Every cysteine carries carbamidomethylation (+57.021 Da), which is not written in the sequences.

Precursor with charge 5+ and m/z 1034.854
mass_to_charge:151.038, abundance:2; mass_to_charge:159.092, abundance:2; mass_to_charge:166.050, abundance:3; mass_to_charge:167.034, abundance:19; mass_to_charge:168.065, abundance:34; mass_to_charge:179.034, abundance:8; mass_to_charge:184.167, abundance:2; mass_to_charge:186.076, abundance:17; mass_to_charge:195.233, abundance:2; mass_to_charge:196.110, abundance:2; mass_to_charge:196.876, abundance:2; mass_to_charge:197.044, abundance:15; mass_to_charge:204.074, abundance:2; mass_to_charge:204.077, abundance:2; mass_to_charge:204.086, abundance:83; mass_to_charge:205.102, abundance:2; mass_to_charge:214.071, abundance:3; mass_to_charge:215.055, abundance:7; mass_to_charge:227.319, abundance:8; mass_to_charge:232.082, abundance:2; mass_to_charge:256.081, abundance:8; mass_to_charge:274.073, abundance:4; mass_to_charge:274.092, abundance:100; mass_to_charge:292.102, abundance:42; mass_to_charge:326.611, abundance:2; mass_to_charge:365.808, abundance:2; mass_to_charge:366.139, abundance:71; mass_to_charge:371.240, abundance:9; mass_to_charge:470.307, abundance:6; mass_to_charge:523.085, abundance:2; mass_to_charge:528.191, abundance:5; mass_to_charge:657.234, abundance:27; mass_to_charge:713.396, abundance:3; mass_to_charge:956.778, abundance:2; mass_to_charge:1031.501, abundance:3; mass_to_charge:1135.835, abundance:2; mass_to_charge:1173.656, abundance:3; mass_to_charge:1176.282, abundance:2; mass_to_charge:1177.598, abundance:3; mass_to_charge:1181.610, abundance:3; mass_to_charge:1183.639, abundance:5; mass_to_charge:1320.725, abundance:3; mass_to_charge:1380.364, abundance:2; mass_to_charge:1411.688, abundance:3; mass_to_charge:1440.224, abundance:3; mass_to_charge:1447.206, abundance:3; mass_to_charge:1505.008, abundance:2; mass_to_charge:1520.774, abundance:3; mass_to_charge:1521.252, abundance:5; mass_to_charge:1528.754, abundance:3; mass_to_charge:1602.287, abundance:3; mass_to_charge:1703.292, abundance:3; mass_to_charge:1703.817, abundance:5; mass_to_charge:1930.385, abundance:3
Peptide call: unassigned
Measured neutral mass: 5169.234 Da

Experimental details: Experimental condition: material: plasma. Cleaved with trypsin. The technique used to fragment the peptides was HCD.